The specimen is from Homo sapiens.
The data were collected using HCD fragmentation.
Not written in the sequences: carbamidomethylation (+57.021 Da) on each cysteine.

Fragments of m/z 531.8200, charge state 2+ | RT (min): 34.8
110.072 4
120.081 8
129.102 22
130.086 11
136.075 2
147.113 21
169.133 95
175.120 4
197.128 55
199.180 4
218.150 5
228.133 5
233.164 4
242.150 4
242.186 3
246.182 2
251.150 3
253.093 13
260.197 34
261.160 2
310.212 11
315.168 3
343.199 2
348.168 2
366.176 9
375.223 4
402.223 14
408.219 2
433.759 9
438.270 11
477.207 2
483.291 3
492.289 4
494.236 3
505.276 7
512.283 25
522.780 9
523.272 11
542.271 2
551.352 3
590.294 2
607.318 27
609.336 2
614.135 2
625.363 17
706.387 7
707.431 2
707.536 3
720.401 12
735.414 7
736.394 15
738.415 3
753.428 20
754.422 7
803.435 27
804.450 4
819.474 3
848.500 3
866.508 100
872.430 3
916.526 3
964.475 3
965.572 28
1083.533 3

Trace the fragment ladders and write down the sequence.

The uncharged mass of the precursor at m/z 531.8200 (2+) is 1061.625 Da.

Start at 19.018 (water plus a proton) and follow the y series from the C-terminus:
y1 147.113: +128.095 = K
y2 260.197: +113.084 = L/I
y3 375.223: +115.026 = D
y4 512.283: +137.060 = H
y5 625.363: +113.080 = L/I
y6 753.428: +128.065 = Q
y7 866.508: +113.080 = L/I
y8 965.572: +99.064 = V
Whole peptide (MH+) minus the last y ion: 97.06 = P

Stepping through the b ions from the N-terminus, beginning from a proton (1.007):
b2 197.128: +196.121 = a gap consistent with P + V
b3 310.212: +113.084 = L/I
b4 438.270: +128.058 = Q
b5 551.352: +113.082 = L/I
b7 803.435: +252.083 = a gap consistent with D + H
b8 916.526: +113.091 = L/I
Step from the last b ion to MH+ less water: 128.10 = K

Peptide: PVLQLHDLK | calculated mass: 1061.623 Da. Note that the steps do not separate L from I.

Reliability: confident
Fragment assignments: y1 147.113 | y2 260.197 | y3 375.223 | y4 512.283 | y5 625.363 | y6 753.428 | y7 866.508 | y7(2+) 433.759 | y8 965.572 | y8(2+) 483.291 | b2 197.128 | b3 310.212 | b4 438.270 | b5 551.352 | b7 803.435 | b7(2+) 402.223 | b8 916.526 | y1-18 129.102 | y1-17 130.086 | y2-18 242.186 | y6-18 735.414 | y6-17 736.394 | y7-18 848.500 | a2 169.133 | internal LQ 242.150 | internal LH 251.150 | internal HD 253.093 | internal LHD 366.176 | internal LQLH 492.289 | internal QLHD 494.236 | imm(H) 110.072